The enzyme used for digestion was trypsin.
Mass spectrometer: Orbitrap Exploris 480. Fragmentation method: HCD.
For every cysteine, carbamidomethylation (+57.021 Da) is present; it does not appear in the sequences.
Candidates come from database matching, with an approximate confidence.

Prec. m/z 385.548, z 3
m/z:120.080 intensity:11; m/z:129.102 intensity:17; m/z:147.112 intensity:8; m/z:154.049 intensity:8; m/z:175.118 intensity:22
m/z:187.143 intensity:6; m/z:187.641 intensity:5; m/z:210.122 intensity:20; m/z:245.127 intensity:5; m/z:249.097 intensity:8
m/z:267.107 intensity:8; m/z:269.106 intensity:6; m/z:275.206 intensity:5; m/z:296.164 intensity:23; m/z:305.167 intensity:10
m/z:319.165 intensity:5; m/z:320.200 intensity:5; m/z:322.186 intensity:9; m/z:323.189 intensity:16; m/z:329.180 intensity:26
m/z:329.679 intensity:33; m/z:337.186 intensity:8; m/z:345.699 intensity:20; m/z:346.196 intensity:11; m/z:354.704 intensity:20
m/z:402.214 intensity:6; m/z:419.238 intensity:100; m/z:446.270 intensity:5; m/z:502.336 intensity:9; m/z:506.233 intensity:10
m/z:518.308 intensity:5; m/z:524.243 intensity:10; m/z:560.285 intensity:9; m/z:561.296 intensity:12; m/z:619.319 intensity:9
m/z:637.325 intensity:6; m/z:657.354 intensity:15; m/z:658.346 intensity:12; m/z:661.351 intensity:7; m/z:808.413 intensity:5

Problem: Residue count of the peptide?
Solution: 9 residues in total.

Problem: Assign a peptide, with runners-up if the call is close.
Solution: EHKEIVPFR
Confidence: very strong

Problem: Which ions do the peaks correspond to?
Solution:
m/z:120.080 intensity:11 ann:immonium F; m/z:129.102 intensity:17 ann:?; m/z:147.112 intensity:8 ann:?; m/z:154.049 intensity:8 ann:?; m/z:175.118 intensity:22 ann:y1
m/z:187.143 intensity:6 ann:?; m/z:187.641 intensity:5 ann:?; m/z:210.122 intensity:20 ann:y3^2; m/z:245.127 intensity:5 ann:internal PF; m/z:249.097 intensity:8 ann:b2-18
m/z:267.107 intensity:8 ann:b2; m/z:269.106 intensity:6 ann:?; m/z:275.206 intensity:5 ann:?; m/z:296.164 intensity:23 ann:?; m/z:305.167 intensity:10 ann:?
m/z:319.165 intensity:5 ann:b5^2; m/z:320.200 intensity:5 ann:?; m/z:322.186 intensity:9 ann:y2; m/z:323.189 intensity:16 ann:?; m/z:329.180 intensity:26 ann:?
m/z:329.679 intensity:33 ann:?; m/z:337.186 intensity:8 ann:?; m/z:345.699 intensity:20 ann:?; m/z:346.196 intensity:11 ann:?; m/z:354.704 intensity:20 ann:?
m/z:402.214 intensity:6 ann:y3-17; m/z:419.238 intensity:100 ann:y3; m/z:446.270 intensity:5 ann:?; m/z:502.336 intensity:9 ann:?; m/z:506.233 intensity:10 ann:b4-18
m/z:518.308 intensity:5 ann:y4; m/z:524.243 intensity:10 ann:b4; m/z:560.285 intensity:9 ann:?; m/z:561.296 intensity:12 ann:?; m/z:619.319 intensity:9 ann:b5-18
m/z:637.325 intensity:6 ann:b5; m/z:657.354 intensity:15 ann:?; m/z:658.346 intensity:12 ann:?; m/z:661.351 intensity:7 ann:?; m/z:808.413 intensity:5 ann:?

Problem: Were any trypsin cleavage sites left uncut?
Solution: 1 missed, following K3.

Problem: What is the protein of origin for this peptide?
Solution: Large ribosomal subunit protein uL22 (rpl-17, Q9BL19), residues 55 to 63.

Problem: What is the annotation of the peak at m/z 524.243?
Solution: The m/z 524.243 peak is b4, meaning the first 4 residues (EHKE), charge 1+.

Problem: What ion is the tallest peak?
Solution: That's y3 at m/z 419.238, in other words the last 3 residues (PFR), charge 1+.